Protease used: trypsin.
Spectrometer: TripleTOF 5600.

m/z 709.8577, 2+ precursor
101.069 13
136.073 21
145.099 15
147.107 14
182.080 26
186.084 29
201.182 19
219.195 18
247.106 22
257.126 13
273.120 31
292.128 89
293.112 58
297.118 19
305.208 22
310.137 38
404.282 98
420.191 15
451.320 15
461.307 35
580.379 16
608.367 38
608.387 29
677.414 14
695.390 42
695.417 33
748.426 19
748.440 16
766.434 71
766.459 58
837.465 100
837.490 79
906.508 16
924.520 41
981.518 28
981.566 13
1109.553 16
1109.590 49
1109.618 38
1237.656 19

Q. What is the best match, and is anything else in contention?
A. [iTRAQ8plex]-VGFSAASGQQY
Confidence in the match: 0.99

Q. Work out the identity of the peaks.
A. {"Q immonium": 101.069, "Y immonium": 136.073, "y_1": 182.080, "internal-SGQ": 273.120, "y_2-H2O": 292.128, "y_2-NH3": 293.112, "tag ion": 305.208, "y_2": 310.137, "b_1": 404.282, "b_2": 461.307, "a_3": 580.379, "b_3": 608.367, "b_4": 695.390, "b_5-H2O": 748.426, "b_5": 766.434, "b_6": 837.465, "b_7-H2O": 906.508, "b_7": 924.520, "b_8": 981.518, "b_9": 1109.590, "b_10": 1237.656}